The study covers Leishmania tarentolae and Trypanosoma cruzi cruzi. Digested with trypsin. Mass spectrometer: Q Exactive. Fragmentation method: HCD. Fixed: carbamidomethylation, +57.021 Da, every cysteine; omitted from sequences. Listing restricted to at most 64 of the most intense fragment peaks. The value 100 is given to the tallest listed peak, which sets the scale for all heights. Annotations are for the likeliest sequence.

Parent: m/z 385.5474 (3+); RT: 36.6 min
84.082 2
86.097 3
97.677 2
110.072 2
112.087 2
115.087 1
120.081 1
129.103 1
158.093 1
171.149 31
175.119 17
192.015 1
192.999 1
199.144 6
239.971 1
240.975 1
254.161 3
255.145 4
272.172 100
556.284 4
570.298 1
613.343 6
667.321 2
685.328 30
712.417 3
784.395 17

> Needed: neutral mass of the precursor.
1153.620 Da, the result of (m/z minus 1.00728) times 3.

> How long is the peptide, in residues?
It contains 11 residues.

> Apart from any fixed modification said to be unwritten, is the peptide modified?
Nope.

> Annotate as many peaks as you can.
y2 272.172
b8 784.395
y1 175.119
y5 613.343
y2-17 255.145
y6 712.417
y2-18 254.161
L/I immonium 86.097
R-17 immonium 112.087
y1-17 158.093

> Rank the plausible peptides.
* LNGSAVQNVPR 0.99

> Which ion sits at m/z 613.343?
The signal at m/z 613.343 is annotated y5: the last 5 residues (QNVPR), charge 1+.

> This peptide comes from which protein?
Uncharacterized protein (C4B63_61g93, A0A2V2UY61, Trypanosoma cruzi), residues 261 to 271.

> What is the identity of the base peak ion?
That peak, m/z 272.172, is y2: the last 2 residues (PR), charge 1+.